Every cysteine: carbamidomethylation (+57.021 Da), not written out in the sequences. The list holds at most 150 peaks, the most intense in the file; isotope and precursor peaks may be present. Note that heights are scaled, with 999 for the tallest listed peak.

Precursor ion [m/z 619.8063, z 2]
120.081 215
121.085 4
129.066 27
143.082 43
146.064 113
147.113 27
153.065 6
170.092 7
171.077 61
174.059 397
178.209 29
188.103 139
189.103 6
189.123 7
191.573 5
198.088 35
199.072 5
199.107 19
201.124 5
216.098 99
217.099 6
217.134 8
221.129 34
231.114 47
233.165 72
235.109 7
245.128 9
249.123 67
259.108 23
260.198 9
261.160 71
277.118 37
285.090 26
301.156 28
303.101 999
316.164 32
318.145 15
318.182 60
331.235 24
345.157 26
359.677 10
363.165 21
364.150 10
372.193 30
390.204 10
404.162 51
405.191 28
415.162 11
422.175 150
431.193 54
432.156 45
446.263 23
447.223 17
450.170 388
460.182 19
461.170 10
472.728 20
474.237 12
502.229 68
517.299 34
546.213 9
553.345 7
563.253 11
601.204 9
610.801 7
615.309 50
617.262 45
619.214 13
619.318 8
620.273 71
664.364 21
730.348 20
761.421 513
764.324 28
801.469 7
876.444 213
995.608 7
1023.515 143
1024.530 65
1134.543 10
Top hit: NTFDPFADAIK - very high
Modified residues: none
Precursor error: +0.1 ppm
Matched intensity: 34%
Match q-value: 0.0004
Organism: Spodoptera frugiperda
Measured neutral mass: 1237.598 Da
Order not shown by the fragments: N1-T2
Peak annotations: 120.08 -> immonium F, 121.09 -> immonium F isotope, 147.11 -> y1, 188.10 -> a2, 198.09 -> b2-H2O, 199.07 -> b2-NH3, 216.10 -> b2, 217.10 -> b2 isotope, 260.20 -> y2, 316.16 -> internal PFA, 331.24 -> y3, 345.16 -> b3-H2O, 363.17 -> b3, 364.15 -> internal TFD, 431.19 -> internal DPFA, 446.26 -> y4, 460.18 -> b4-H2O, 461.17 -> b4-NH3, 502.23 -> internal PFADA, 517.30 -> y5, 610.80 -> precursor-H2O++, 664.36 -> y6, 761.42 -> y7, 876.44 -> y8, 1023.52 -> y9

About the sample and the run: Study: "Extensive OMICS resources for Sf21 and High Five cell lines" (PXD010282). Species in the dataset: Spodoptera frugiperda and Trichoplusia ni. The enzyme used for digestion was trypsin. Fragments with a clear isotope pattern were recalculated as singly charged ions.